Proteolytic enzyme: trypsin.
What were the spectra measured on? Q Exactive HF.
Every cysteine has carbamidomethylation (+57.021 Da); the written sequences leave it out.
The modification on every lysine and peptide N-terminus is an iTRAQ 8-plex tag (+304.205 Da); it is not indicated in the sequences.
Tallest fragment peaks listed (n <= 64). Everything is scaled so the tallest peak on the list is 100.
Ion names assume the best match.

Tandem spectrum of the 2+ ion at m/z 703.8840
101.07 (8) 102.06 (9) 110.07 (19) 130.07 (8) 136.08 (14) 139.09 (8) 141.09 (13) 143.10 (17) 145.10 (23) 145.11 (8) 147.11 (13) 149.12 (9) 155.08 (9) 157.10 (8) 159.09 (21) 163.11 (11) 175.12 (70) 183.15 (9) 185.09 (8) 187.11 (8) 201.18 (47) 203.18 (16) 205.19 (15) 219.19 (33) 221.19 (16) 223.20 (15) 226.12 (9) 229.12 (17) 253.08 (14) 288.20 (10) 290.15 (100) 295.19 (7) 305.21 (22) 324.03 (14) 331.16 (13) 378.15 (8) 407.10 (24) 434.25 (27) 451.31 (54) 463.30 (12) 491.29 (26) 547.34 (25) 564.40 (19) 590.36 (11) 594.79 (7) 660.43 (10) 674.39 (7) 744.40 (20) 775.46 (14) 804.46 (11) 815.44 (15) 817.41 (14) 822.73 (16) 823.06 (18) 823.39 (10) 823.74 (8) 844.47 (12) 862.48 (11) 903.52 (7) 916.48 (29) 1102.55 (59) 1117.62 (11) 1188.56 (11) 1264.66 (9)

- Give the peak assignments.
  290.15 = y2, 175.12 = y1, 916.48 = y8, 491.29 = b1, 159.09 = imm. W, 817.41 = y7, 463.30 = a1, 804.46 = b4, 1117.62 = b7, 590.36 = b2, 903.52 = b5

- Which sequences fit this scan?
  {"WVDVVVDDR": 0.98}

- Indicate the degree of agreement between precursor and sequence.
  The deviation from the calculated m/z of 703.8827 is +1.9 ppm.

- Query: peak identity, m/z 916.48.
  m/z 916.48 is identified as y8, representing the last 8 residues (VDVVVDDR), charge 1+.